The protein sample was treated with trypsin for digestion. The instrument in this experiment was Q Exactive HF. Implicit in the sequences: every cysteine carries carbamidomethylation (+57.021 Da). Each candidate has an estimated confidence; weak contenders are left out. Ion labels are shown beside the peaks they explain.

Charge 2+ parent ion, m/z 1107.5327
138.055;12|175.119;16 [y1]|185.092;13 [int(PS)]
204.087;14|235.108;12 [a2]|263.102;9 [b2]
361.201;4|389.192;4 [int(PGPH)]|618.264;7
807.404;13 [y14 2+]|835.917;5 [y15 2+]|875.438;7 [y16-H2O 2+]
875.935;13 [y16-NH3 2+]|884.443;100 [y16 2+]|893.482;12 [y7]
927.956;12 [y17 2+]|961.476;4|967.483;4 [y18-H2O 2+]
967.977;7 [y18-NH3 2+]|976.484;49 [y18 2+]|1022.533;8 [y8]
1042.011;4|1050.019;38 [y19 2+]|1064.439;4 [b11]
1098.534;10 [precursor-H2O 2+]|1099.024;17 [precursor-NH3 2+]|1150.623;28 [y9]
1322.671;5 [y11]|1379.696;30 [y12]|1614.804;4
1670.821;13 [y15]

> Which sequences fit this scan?
DFPSPGPHGGDKETYNNIIR [0.99]

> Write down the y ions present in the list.
y1, y7, y8, y9, y11, y12, y14, y15, y16, y17, y18 and y19.

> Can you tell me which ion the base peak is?
Peak m/z 884.443 -> y16 2+: the last 16 residues (PGPHGGDKETYNNIIR), charge 2+.